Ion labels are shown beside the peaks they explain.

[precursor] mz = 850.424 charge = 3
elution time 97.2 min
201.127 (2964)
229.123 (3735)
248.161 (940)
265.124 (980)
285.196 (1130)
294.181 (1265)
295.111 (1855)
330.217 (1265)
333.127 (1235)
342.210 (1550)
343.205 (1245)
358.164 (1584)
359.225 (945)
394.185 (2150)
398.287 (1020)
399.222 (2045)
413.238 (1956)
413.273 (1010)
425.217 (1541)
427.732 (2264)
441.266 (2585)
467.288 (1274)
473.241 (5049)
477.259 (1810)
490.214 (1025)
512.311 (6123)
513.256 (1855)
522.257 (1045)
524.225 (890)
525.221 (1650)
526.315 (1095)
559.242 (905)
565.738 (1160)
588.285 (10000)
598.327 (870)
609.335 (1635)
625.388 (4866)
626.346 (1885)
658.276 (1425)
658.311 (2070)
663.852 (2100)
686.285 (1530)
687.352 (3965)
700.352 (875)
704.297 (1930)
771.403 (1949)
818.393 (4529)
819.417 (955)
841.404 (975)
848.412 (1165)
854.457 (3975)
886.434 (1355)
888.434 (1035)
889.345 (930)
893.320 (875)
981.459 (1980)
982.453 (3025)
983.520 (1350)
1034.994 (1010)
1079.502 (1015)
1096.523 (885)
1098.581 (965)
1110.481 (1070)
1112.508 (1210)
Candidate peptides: no confident match
Observed mass: 2548.250 Da

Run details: Enzyme used for proteolysis: trypsin. The instrument was timsTOF Pro.